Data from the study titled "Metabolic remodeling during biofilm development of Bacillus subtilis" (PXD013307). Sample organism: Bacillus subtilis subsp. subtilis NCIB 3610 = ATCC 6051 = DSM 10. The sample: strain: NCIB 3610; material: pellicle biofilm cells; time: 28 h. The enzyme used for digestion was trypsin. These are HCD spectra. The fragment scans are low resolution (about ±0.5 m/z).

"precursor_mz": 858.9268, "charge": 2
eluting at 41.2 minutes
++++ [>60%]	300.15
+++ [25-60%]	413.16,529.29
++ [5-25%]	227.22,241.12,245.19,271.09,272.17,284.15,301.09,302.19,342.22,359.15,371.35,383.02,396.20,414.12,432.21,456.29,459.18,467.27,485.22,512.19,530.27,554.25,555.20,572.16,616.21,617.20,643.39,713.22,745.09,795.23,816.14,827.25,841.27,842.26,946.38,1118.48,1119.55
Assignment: DAIIVSGDSDQSPWVK
Confidence: 99%
Close rivals: none in contention
Mods: none | Chemical formula: C75H117N19O27 | Monoisotopic mass: 1715.8366 Da | Matched intensity: 45% | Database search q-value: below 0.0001 | Protein match: Central glycolytic genes regulator (cggR, O32253) | Organism: Bacillus subtilis | Observed mass: 1715.839 Da
Explained peaks:
  272.17 a3+
  300.15 b3+
  413.16 b4+
  414.12 b4+ iso1
  432.21 y3+
  512.19 b5+
  529.29 y4+
  616.21 y5+
  842.26 y7-NH3+
  946.38 y8+
  1118.48 y10+